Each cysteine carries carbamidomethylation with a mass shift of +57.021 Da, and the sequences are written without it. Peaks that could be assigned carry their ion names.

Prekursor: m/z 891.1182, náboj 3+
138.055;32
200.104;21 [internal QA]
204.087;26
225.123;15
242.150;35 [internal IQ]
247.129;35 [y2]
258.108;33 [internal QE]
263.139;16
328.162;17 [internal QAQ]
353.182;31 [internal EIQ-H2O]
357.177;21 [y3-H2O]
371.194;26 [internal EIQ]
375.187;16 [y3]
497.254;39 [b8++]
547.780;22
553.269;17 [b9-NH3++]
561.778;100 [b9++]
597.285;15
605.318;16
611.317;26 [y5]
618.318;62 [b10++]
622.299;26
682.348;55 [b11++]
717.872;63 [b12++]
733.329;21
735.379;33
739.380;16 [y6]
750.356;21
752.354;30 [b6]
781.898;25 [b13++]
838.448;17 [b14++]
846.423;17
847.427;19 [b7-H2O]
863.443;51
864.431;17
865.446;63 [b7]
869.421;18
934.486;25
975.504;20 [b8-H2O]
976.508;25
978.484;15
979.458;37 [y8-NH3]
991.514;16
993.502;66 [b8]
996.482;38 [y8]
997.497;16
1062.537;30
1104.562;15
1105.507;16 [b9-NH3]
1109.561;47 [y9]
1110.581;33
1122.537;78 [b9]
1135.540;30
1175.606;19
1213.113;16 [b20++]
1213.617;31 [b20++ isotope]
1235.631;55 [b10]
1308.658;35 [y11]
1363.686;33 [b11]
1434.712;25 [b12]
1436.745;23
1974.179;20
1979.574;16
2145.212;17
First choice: KLHDEEIQELQAQIQEQHVQID
Conf.: 0.99
Modifications: none; Formula: C114H183N33O41; Calculated monoisotopic mass: 2670.3249 Da; Bond coverage: 13 of 21; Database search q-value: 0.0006; From protein: Vimentin (Vim, P20152); Location: 236-257; Specificity: one end was not made by the enzyme; Order not shown by the fragments: K1-E6, Q15-E16, H18-V19, I21-D22

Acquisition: The sample was prepared from Mus musculus. Proteins were digested with trypsin. Spectra from Q Exactive, fragmentation method HCD.